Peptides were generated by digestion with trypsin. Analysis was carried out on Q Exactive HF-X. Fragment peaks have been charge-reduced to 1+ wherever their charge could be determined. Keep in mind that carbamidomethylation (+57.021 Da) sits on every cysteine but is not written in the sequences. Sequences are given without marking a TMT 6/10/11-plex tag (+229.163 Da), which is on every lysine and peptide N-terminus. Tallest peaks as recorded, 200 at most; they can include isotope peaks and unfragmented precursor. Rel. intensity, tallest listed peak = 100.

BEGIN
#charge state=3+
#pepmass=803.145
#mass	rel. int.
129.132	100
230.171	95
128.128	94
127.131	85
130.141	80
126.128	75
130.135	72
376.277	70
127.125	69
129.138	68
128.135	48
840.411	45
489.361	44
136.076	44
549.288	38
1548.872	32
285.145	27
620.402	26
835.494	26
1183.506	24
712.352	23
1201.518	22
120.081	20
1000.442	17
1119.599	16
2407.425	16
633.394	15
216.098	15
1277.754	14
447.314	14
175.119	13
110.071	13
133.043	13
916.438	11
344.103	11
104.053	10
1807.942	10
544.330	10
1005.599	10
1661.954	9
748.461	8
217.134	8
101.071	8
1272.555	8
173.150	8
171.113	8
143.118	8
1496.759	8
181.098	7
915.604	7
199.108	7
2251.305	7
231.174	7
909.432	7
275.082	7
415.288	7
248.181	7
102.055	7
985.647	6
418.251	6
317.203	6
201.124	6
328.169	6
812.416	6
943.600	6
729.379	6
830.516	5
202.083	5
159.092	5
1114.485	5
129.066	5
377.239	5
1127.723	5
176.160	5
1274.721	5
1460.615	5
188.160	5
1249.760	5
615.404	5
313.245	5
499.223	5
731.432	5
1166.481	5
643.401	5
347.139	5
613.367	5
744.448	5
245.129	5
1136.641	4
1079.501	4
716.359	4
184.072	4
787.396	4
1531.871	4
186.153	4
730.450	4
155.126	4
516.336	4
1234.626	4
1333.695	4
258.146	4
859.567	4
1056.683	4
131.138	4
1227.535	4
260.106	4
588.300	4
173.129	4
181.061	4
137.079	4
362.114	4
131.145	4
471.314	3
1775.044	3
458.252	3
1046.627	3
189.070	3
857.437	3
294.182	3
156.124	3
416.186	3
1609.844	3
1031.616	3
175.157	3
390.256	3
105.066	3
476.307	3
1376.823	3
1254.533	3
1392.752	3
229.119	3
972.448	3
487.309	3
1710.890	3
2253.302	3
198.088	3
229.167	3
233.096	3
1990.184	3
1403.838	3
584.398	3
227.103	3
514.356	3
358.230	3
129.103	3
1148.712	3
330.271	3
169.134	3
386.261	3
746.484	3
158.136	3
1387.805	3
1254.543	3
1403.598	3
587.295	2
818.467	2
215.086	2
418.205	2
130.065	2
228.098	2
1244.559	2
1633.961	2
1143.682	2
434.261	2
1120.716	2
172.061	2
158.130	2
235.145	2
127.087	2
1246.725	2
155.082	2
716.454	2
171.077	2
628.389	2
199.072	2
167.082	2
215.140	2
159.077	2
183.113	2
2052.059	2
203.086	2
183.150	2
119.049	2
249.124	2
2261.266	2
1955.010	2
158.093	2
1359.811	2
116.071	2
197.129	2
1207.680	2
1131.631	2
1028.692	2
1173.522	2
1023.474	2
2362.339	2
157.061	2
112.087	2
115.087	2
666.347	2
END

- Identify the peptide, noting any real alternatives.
  STPLKYEVGDLIWAK (near certain, 99%)

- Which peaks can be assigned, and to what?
  102.055: Imm-E, 126.128: reporter, 127.125: reporter, 127.131: reporter, 128.128: reporter, 128.135: reporter, 129.132: reporter, 129.138: reporter, 130.135: reporter, 130.141: reporter, 131.138: reporter, 131.145: reporter, 136.076: Imm-Y, 137.079: Imm-Y iso1, 159.092: Imm-W, 230.171: cleaved tag, 231.174: cleaved tag iso1, 317.203: b1+, 376.277: y1+, 390.256: a2+, 418.251: b2+, 447.314: y2+, 487.309: a3+, 628.389: b4+, 633.394: y3+, 746.484: y4+, 859.567: y5+, 985.647: b5+, 1031.616: y7+, 1120.716: a6+, 1148.712: b6+, 1249.760: a7+, 1277.754: b7+, 1376.823: b8+, 1548.872: b10+, 1633.961: a11+, 1661.954: b11+, 1775.044: b12+, 1990.184: y13+, 2407.425: precursor+